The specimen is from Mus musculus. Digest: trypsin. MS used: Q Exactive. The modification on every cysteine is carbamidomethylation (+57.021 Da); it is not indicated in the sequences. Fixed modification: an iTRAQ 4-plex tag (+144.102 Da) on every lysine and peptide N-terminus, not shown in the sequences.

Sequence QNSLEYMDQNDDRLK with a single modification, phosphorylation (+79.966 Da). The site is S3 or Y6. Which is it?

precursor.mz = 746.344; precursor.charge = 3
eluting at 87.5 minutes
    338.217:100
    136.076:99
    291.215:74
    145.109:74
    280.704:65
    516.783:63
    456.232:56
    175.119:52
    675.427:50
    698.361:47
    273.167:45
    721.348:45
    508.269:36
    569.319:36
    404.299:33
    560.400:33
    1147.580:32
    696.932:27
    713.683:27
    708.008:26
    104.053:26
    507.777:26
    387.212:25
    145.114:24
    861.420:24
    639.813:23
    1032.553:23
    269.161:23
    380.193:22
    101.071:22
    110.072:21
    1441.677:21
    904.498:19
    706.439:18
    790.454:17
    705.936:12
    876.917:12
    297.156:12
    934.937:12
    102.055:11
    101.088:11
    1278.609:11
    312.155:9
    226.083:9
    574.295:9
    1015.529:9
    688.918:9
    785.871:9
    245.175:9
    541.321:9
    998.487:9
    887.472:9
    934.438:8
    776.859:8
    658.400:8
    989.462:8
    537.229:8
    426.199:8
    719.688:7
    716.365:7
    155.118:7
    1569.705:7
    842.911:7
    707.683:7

y10^2 at 721.348, y11^2 at 785.871 and y10 at 1441.677: consistent with S3, not with Y6. So it is S3: QNS[Phospho]LEYMDQNDDRLK.

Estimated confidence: confident
Peak identities: {"101.071": "Imm-Q", "102.055": "Imm-E", "104.053": "Imm-M", "136.076": "Imm-Y", "145.109": "tag ion", "245.175": "a1", "273.167": "b1", "280.704": "y3^2", "291.215": "y1", "338.217": "y4^2", "387.212": "b2", "404.299": "y2", "456.232": "b3-H3PO4", "507.777": "y7-H2O^2", "508.269": "y7-NH3^2", "516.783": "y7^2", "560.400": "y3", "569.319": "b4-H3PO4", "574.295": "y8^2", "639.813": "y9^2", "658.400": "y4-NH3", "675.427": "y4", "698.361": "b5-H3PO4", "713.683": "precursor-H3PO4^3", "721.348": "y10^2", "776.859": "y11-H2O^2", "785.871": "y11^2", "790.454": "y5", "861.420": "b6-H3PO4", "876.917": "y13-H3PO4^2", "887.472": "y6-NH3", "904.498": "y6", "1015.529": "y7-NH3", "1032.553": "y7", "1147.580": "y8", "1441.677": "y10"}